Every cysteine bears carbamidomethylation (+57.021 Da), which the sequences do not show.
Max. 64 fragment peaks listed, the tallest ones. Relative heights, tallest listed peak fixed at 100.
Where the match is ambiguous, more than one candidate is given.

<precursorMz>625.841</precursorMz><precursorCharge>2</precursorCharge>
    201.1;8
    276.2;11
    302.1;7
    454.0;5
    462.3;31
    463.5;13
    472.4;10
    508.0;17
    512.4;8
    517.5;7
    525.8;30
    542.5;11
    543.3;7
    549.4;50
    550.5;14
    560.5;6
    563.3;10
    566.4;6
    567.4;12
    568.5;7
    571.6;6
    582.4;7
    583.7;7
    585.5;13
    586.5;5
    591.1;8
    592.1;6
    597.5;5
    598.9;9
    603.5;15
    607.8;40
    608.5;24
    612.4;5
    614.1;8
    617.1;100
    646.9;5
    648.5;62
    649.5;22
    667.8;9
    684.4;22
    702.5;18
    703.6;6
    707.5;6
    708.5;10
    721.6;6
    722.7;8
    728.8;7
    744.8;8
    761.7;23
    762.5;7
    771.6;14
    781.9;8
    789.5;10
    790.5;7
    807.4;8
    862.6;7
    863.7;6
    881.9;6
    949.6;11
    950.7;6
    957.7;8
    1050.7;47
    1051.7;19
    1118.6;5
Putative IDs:
1. TVTSTLVSWTR | 0.99
Modified residues: none
Formula: C55H91N15O18
Theoretical neutral mass: 1249.6667 Da
Neutral mass: 1249.667 Da
Residues the ladder does not order: T1-V2, T5-L6, T10-R11
Fragment ions:
276.2 → y2 +TR
462.3 → y3 +W
549.4 → y4 +S
648.5 → y5 +V
862.6 → y7 +TL
949.6 → y8 +S
1050.7 → y9 +T
525.8 → y9 2+
201.1 → b2 +TV
302.1 → b3 +T
603.5 → b6 +STL
702.5 → b7 +V
789.5 → b8 +S
566.4 → y10-H2O 2+
585.5 → b6-H2O
684.4 → b7-H2O
771.6 → b8-H2O
957.7 → b9-H2O
617.1 → parent-H2O 2+
463.5 → y3 iso1
550.5 → y4 iso1
586.5 → b6-H2O iso1
649.5 → y5 iso1
703.6 → b7 iso1
950.7 → y8 iso1
1051.7 → y9 iso1

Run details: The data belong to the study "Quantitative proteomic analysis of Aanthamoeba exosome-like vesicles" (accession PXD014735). The sample under study is from Acanthamoeba castellanii. Digest: trypsin. The spectra come from LTQ Orbitrap, and fragmentation was by CID. Fragment masses are of low resolution, good to about 0.5 m/z.